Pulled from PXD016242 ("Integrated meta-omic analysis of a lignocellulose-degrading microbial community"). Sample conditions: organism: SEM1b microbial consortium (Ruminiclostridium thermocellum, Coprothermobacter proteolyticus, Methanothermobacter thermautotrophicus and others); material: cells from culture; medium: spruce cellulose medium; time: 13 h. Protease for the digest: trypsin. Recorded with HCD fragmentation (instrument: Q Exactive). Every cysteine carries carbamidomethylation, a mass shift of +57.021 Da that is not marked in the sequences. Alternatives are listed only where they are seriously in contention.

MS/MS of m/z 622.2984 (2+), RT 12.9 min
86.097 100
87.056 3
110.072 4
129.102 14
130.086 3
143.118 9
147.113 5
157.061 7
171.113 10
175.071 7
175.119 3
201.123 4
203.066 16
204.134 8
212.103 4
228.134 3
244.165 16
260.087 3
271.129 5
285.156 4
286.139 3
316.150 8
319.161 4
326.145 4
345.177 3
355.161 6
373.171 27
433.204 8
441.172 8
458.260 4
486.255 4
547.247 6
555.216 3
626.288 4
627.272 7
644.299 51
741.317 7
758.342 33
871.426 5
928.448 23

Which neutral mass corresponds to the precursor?
Using (m/z − 1.00728) × 2, the mass is 1242.582 Da.

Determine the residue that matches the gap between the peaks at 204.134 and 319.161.
Observed difference: 115.027. Matching residue: aspartate (D). Residue mass: 115.027.

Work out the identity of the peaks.
147.113 is y1 +K, 204.134 is y2 +G, 319.161 is y3 +D, 433.204 is y4 +N, 547.247 is y5 +N, 644.299 is y6 +P, 758.342 is y7 +N, 871.426 is y8 +I, 928.448 is y9 +G, 203.066 is b2 +SD, 316.150 is b3 +I, 373.171 is b4 +G, 486.255 is b5 +I, 129.102 is y1-H2O, 130.086 is y1-NH3, 626.288 is y6-H2O, 627.272 is y6-NH3, 741.317 is y7-NH3, 355.161 is b4-H2O, 175.071 is a2, 345.177 is a4, 458.260 is a5, 143.118 is int IG-CO, 171.113 is int IG, 212.103 is int NP, 228.134 is int IN, 285.156 is int GIN, 286.139 is int DIG, 326.145 is int NPN, 441.172 is int PNND, 86.097 is immonium L/I, 87.056 is immonium N

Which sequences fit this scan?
{"SDIGINPNNDGK": 0.99}

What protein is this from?
Ribosome-recycling factor (frr, A3DE56, Acetivibrio thermocellus), residues 83 to 94.

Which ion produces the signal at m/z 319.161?
m/z 319.161, ion y3, the last 3 residues (DGK), charge 1+.